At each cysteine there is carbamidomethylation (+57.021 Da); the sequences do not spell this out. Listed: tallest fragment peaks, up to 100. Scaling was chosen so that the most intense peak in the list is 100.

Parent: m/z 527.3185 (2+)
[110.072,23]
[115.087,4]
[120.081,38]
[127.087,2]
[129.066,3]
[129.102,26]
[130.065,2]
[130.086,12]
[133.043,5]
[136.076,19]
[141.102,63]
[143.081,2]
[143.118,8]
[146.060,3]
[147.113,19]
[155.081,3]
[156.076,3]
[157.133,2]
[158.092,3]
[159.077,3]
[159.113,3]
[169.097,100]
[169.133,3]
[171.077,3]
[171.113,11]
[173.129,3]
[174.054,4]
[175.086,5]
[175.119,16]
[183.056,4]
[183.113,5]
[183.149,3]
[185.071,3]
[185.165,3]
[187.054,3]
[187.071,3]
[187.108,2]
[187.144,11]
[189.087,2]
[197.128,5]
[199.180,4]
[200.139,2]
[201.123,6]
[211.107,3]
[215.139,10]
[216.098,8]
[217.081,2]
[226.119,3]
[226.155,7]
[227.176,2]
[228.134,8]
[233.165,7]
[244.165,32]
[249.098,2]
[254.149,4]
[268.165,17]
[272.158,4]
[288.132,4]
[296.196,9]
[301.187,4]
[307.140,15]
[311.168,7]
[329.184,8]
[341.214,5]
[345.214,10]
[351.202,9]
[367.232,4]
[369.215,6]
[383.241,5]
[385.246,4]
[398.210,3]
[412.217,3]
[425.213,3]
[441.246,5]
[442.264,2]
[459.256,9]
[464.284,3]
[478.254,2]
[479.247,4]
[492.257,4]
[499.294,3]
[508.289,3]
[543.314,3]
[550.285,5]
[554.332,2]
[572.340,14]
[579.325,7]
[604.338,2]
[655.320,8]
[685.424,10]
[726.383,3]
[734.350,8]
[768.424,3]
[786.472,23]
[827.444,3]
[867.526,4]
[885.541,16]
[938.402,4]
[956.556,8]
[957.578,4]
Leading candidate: PAVTIINTPK
Probability: 99%
Other candidates: none
PTMs: none | Calculated mass: 1052.6230 Da | Explained intensity: 60% | Bonds covered: 8 of 9 | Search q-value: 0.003
Annotated peaks: 147.113 y1, 244.165 y2, 345.214 y3, 459.256 y4, 572.340 y5, 685.424 y6, 786.472 y7, 885.541 y8, 169.097 b2, 268.165 b3, 369.215 b4, 129.102 y1-H2O, 130.086 y1-NH3, 226.155 y2-H2O, 441.246 y4-H2O, 554.332 y5-H2O, 867.526 y8-H2O, 351.202 b4-H2O, 464.284 b5-H2O, 141.102 a2, 143.118 AV-CO internal, 171.113 AV internal, 173.129 VT-CO internal, 183.113 VT-H2O internal, 187.144 TI-CO internal, 197.128 TI-H2O internal, 199.180 II-CO internal, 200.139 IN-CO internal, 201.123 VT internal, 215.139 TI internal, 216.098 NT internal, 227.176 II internal, 228.134 IN internal, 254.149 AVT-H2O internal, 272.158 AVT internal, 329.184 INT internal, 385.246 AVTI internal, 442.264 TIIN internal

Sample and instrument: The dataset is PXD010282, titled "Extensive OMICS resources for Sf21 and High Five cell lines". The study's record names Spodoptera frugiperda and Trichoplusia ni. Sample details: strain: Sf21; material: cells; extract: tryptic peptides, high pH reversed-phase prefractionated; method: MaxQuant Andromeda peak list, HCD FTMS. Proteins were proteolysed with trypsin. Multiply charged fragments may be listed at their singly charged m/z, since the data were charge-deconvoluted.